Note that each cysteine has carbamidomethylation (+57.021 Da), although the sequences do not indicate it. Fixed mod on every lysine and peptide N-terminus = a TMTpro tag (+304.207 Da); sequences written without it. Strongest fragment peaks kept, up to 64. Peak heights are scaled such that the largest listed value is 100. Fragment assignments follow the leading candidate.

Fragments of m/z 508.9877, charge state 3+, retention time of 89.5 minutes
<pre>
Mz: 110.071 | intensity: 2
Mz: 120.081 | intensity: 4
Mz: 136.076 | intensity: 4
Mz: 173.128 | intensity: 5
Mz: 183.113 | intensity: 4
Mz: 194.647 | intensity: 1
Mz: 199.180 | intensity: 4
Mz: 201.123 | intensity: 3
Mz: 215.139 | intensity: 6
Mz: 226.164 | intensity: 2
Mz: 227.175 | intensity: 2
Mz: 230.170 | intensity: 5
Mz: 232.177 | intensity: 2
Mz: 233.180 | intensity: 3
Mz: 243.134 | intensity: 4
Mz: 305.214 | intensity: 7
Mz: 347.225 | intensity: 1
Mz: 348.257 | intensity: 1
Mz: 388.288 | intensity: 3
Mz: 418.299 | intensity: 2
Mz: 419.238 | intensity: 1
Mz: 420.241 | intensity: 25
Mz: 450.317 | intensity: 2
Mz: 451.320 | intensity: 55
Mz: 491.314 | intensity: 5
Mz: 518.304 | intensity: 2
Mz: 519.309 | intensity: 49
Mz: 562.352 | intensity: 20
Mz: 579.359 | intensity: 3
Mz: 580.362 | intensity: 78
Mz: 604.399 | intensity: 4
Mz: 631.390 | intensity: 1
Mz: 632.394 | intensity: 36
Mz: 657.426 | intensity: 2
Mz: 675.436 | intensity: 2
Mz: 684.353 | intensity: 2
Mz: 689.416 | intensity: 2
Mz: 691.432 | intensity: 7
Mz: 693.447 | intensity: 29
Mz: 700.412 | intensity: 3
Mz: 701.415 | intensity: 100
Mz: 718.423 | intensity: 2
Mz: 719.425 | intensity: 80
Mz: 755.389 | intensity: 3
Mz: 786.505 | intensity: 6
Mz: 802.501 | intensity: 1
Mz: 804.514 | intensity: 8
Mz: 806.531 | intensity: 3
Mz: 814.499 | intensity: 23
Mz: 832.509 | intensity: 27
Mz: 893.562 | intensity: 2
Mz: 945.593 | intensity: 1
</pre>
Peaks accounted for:
451.320,y1
226.164,y1^2
580.362,y2
693.447,y3
347.225,y3^2
806.531,y4
893.562,y5
420.241,b1
519.309,b2
632.394,b3
719.425,b4
832.509,b5
945.593,b6
562.352,y2-H2O
675.436,y3-H2O
701.415,b4-H2O
814.499,b5-H2O
491.314,a2
604.399,a3
691.432,a4
804.514,a5
173.128,internal LS-CO
183.113,internal LS-H2O
199.180,internal LL-CO
201.123,internal LS
215.139,internal LE-CO
227.175,internal LL
243.134,internal LE
305.214,tag ion
Sequences that fit:
1) DVLSLLEK - confident, 99%
Chemical formula: C57[13C]14H123N11[15N]4O20 | Monoisotopic mass: 1523.9420 Da | Mass error: -0.5 ppm | Share of listed intensity explained: 91% | Taxon: Rattus norvegicus | Measured neutral mass: 1523.941 Da

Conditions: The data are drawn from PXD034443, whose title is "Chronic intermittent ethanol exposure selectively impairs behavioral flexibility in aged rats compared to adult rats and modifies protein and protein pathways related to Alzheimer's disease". Biological source: Rattus norvegicus. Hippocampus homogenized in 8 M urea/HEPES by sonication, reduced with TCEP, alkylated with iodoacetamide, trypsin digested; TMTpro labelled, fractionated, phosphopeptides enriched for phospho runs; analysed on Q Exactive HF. Recorded for this sample: material: hippocampus; time: aged (70 weeks old at start); tmt mix: ethanol gavage and water gavage rats; fraction: 11. Cleavage enzyme: trypsin. Instrument = Q Exactive HF.